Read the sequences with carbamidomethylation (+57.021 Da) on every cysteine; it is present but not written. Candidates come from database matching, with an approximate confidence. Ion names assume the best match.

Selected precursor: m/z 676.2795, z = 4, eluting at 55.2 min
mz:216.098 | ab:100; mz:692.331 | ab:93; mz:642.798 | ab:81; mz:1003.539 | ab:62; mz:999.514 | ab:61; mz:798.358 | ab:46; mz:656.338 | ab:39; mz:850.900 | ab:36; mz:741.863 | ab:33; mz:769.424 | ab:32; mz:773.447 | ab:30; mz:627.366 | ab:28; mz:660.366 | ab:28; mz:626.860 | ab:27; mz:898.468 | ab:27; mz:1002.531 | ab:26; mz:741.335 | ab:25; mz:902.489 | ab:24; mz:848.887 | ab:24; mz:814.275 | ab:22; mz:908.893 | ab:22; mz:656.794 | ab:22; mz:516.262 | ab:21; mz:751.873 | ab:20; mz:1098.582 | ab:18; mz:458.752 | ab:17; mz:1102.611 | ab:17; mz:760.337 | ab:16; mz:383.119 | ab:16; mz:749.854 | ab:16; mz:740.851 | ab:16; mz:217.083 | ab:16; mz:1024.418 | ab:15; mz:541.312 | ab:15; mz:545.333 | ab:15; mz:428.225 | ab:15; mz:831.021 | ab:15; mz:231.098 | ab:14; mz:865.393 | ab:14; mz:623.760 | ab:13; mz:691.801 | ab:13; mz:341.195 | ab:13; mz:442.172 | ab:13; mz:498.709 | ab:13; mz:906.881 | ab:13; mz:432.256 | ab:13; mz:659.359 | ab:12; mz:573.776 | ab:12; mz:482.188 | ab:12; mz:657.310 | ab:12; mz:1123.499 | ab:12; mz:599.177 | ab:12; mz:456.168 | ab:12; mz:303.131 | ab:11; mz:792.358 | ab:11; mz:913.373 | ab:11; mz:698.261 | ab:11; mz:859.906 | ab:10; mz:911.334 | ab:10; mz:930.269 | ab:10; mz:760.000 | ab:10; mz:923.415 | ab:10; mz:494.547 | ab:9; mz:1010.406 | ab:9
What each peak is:
458.752  y7²⁺
516.262  y8²⁺
573.776  y9²⁺
1024.418  b9
Top hit: LPQDHADSCVVS[Phospho]S[Phospho]DDEELSR[Label:13C(6)]DR[Label:13C(6)] (prob. 50%); or LPQDHADS[Phospho]CVVS[Phospho]SDDEELSR[Label:13C(6)]DR[Label:13C(6)] (prob. 5%); or anything else (prob. 45%)
Positional isomers that this scan does not fully resolve.
Neutral mass: 2701.089 Da

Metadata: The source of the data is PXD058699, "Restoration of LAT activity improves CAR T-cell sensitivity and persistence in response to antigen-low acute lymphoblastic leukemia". Sampled organism(s): Homo sapiens. Sample conditions: strain: Jurkat (CD22BBz CAR clone) co-incubated with NALM6; material: cells; time: 15 min co-incubation; extract: phosphopeptides (TiO2 and Fe-NTA enrichment); fraction: high pH fraction 6. Digestion enzyme: trypsin. Fragmentation: HCD; instrument: Q Exactive HF-X.